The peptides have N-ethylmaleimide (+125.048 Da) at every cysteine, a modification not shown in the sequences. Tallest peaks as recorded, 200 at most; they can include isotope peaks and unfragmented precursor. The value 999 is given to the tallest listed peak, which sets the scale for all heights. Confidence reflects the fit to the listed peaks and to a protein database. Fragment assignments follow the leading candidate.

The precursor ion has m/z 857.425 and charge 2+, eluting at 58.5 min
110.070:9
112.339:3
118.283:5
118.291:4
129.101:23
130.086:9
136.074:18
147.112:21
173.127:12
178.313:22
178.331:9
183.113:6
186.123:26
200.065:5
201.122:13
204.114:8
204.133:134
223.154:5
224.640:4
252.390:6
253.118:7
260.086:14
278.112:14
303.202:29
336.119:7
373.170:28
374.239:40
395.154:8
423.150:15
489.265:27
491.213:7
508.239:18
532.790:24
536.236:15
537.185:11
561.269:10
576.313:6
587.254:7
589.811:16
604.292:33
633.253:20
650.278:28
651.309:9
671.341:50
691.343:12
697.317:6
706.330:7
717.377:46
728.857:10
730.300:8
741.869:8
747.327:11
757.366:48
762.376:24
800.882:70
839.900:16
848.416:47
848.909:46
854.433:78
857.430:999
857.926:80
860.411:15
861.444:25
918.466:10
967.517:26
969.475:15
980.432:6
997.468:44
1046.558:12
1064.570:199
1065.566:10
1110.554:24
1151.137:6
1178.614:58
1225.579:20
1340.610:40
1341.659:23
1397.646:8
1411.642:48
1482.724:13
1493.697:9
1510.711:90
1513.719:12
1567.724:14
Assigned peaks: 147.112: y1, 204.133: y2, 303.202: y3, 374.239: y4, 489.265: y5, 604.292: y6, 717.377: y7, 854.433: y8, 967.517: y9, 1064.570: y10, 532.790: y10++, 1178.614: y11, 589.811: y11++, 671.341: y12++, 728.857: y13++, 1513.719: y14, 757.366: y14++, 800.882: y15++, 201.122: b2, 373.170: b4, 536.236: b5, 650.278: b6, 747.327: b7, 860.411: b8, 997.468: b9, 1110.554: b10, 1225.579: b11, 1340.610: b12, 1411.642: b13, 706.330: b13++, 1510.711: b14, 1567.724: b15, 129.101: y1-H2O, 130.086: y1-NH3, 186.123: y2-H2O, 1046.558: y10-H2O, 183.113: b2-H2O, 633.253: b6-NH3, 730.300: b7-NH3, 697.317: b13-H2O++, 1493.697: b14-NH3, 173.127: a2, 508.239: a5, 969.475: a9, 1482.724: a14, 848.416: prec-H2O++, 260.086: SGD internal, 278.112: YN internal, 336.119: GDY internal, 423.150: SGDY internal, 576.313: PLHID internal, 691.343: PLHIDD internal, 110.070: immonium H, 136.074: immonium Y, 1065.566: y10 iso1
Match: LSGDYNPLHIDDAVGK (secure, 99%)
Calculated mass: 1712.8370 Da; Matched intensity: 54%; Cleavages seen: 15 of 15; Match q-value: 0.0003; Residues whose order the peaks leave open: none

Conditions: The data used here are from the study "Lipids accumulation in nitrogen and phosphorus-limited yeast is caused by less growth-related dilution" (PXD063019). Species in the dataset: Yarrowia lipolytica and Rhodotorula toruloides. The sample was digested using trypsin. The fragments were produced by HCD.